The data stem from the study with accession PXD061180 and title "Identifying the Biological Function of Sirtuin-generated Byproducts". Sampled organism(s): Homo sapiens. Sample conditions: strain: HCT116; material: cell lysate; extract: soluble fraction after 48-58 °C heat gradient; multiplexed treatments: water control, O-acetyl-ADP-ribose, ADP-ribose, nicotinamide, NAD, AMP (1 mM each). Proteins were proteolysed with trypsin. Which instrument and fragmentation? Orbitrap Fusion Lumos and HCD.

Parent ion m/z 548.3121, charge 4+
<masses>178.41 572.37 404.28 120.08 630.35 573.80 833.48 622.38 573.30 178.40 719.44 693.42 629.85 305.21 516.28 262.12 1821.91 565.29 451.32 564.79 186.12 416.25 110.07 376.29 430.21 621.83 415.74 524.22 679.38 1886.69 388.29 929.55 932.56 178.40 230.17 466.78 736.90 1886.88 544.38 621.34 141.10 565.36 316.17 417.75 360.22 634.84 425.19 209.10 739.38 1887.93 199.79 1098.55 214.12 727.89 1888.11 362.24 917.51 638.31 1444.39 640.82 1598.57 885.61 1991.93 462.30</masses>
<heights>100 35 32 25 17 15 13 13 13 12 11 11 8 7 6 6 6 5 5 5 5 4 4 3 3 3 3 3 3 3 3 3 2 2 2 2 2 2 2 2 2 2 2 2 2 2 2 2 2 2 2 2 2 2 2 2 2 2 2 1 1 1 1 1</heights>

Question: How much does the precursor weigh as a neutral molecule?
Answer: 2189.219 Da, where the mass equals 4 times (m/z − 1.00728).

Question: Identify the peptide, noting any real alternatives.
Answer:
1. (tmtpro)-VPAFNVINGGSHAGNK(tmtpro) (confident, 99%)

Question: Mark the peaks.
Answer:
immonium H	110.07
immonium F	120.08
internal-NV-CO	186.12
internal-HA	209.10
internal-NV	214.12
internal-FN	262.12
cleaved tag	305.21
internal-PAF	316.17
a1	376.29
b1	404.28
y5 2+	415.74
internal-PAFN	430.21
y1	451.32
y8 2+	516.28
a3	544.38
y9-NH3 2+	564.79
y9-NH3 2+ isotope	565.29
y2	565.36
b3	572.37
y9 2+	573.30
y9 2+ isotope	573.80
y10-NH3 2+	621.34
y10-NH3 2+ isotope	621.83
y3	622.38
y10 2+	629.85
y11 2+	679.38
y4	693.42
b4	719.44
y12-NH3 2+	727.89
b5	833.48
y6	917.51
b6	932.56

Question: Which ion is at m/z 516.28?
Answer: The ion at m/z 516.28 is y8 2+, corresponding to the last 8 residues (GGSHAGNK), charge 2+.

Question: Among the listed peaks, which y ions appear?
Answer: y1, y2, y3, y4, y5, y6, y8, y9, y10 and y11.